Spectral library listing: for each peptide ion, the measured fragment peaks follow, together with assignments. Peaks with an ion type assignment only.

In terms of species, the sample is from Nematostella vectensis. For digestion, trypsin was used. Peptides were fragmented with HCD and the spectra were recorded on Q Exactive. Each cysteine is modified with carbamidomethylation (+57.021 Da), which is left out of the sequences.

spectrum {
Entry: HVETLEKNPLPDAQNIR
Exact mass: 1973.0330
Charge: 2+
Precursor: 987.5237
m/e                   Relative intensity    Annotation
-----------------------------------------------------------------
175.119               20                    y1
209.140               48                    a2
237.134               47                    b2
288.202               3                     y2
326.170               2                     int(LPD)
348.166               34                    b3-H2O
366.177               18                    b3
385.220               2                     y3-NH3
402.244               2                     y3
439.227               2                     a4
449.213               15                    b4-H2O
467.222               15                    b4
473.224               5                     int(ETLE)
530.304               3                     y4
552.311               11                    a5
562.297               14                    b5-H2O
580.310               19                    b5
601.341               70                    y5
681.353               5                     a6
691.334               3                     b6-H2O
709.350               33                    b6
813.419               50                    y7
837.446               24                    b7
860.452               2                     y15-H2O 2+
860.959               3                     y15-H2O 2+ M+1
869.456               10                    y15 2+
918.988               5                     y16 2+
919.497               7                     y16 2+ M+1
926.502               8                     y8
933.478               29                    b8-H2O
951.487               15                    b8
978.518               10                    parent-H2O 2+
979.016               20                    parent-NH3 2+
1023.557              100                   y9
1120.572              8                     y10-NH3
1137.600              58                    y10
1161.620              12                    b10
1265.694              30                    y11
1373.702              8                     b12
1394.733              17                    y12
1395.741              18                    y12 M+1
1507.828              8                     y13
1508.834              9                     y13 M+1
1608.862              15                    y14
1720.880              3                     y15-NH3
1737.910              16                    y15
}
Estimated confidence: 99%

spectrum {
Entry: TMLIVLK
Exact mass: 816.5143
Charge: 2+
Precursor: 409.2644
m/e                   Relative intensity    Annotation
-----------------------------------------------------------------
72.081                15                    imm. V
74.061                17                    a1
84.081                11                    imm. K-NH3
86.097                100                   imm. L/I
104.053               8                     imm. M
129.102               15                    y1-H2O
130.086               5                     y1-NH3
147.113               13                    y1
205.100               36                    a2
233.096               12                    b2
242.186               3                     y2-H2O
260.197               15                    y2
326.243               12                    int(LIV)
359.264               7                     y3
472.348               5                     y4
585.437               12                    y5
}
Estimated confidence: 99%

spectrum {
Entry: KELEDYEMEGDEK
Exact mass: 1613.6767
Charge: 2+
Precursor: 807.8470
m/e                   Relative intensity    Annotation
-----------------------------------------------------------------
129.102               100                   y1-H2O
130.086               10                    y1-NH3
136.076               18                    imm. Y
147.113               15                    y1
240.134               18                    b2-H2O
258.144               31                    b2
276.156               11                    y2
353.219               3                     b3-H2O
371.228               8                     b3
391.186               4                     y3
408.139               3                     int(EDY)
448.203               9                     y4
559.241               3                     y5-H2O
577.250               4                     y5
708.282               8                     y6
799.330               7                     parent-NH3 2+
837.331               4                     y7
1000.392              7                     y8
1115.421              7                     y9
1244.457              6                     y10
1339.542              8                     b11
1357.543              15                    y11
1486.584              7                     y12
}
Estimated confidence: 99%